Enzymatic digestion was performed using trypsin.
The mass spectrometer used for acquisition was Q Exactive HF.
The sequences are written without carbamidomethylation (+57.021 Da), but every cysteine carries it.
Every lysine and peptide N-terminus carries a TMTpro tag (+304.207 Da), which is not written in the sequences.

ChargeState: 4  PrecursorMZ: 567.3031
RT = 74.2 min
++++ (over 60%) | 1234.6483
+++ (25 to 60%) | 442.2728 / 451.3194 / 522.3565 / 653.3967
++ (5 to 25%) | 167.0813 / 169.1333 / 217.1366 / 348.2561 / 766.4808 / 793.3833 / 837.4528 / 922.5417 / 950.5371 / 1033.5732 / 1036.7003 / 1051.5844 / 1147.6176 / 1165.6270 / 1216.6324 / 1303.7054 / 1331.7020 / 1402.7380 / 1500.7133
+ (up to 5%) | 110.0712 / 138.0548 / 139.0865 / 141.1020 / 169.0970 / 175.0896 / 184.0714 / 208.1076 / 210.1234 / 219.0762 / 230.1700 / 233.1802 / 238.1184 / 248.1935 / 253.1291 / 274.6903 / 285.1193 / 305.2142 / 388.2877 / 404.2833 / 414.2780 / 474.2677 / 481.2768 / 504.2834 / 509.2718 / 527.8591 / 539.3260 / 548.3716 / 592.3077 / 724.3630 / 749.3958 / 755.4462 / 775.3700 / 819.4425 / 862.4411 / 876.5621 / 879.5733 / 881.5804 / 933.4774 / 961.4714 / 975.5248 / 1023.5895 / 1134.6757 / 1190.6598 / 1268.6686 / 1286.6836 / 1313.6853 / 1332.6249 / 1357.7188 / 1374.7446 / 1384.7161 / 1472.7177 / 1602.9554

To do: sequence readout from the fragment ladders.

The neutral mass is 2265.183 Da for the 4+ precursor at m/z 567.3031.

From the C-terminus, the y series, with water plus one proton (19.018) as its origin:
y1 451.3194: +432.3016 = K(+304.21)
y2 522.3565: +71.0371 = A
y3 653.3967: +131.0402 = M
y4 766.4808: +113.0841 = L/I
The gap from the last y ion to the whole peptide (MH+) is 1499.71, which corresponds to a gap, left open

From the N-terminus, the b series, with one proton (1.007) as its origin:
b1 442.2728: +441.2655 = H with the terminal +304.21
b2 539.3260: +97.0532 = P
b(n) 837.4528: +298.1268 = a gap, left open
b(n) 950.5371: +113.0843 = L/I
b(n) 1051.5844: +101.0473 = T
b(n) 1165.6270: +114.0426 = N
b(n) 1332.6249: +166.9979 = S(+79.97)
b(n) 1500.7133: +168.0884 = a gap that may be A + P (this step gives no order)

The steps fix HP[298.1268 Da]LTNS[Phospho][168.0884 Da]LMAK, where a mass stands for residues that they leave open. Leu and Ile weigh the same, so both are written L.

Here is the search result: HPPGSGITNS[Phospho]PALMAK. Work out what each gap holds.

298.1268 = PGSG (calculated 298.128)
168.0884 = PA (calculated 168.090)
Total: 2265.184 Da calculated, 2265.183 Da from the precursor.

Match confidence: 98%
Assignments: immonium H = 110.0712 | int PA-CO = 141.1020 | int PA = 169.0970 | tag ion = 305.2142 | a1 = 414.2780 | b1 = 442.2728 | y1 = 451.3194 | int PPGSGI = 509.2718 | y2 = 522.3565 | b2 = 539.3260 | y3 = 653.3967 | y4 = 766.4808 | b6-H2O = 819.4425 | b6 = 837.4528 | a7 = 922.5417 | b7 = 950.5371 | a8 = 1023.5895 | b8-H2O = 1033.5732 | b8 = 1051.5844 | b9-H2O = 1147.6176 | b9 = 1165.6270 | b10-H3PO4 = 1234.6483 | b11-H3PO4 = 1331.7020 | b10 = 1332.6249 | b12-H3PO4 = 1402.7380 | a12 = 1472.7177 | b12 = 1500.7133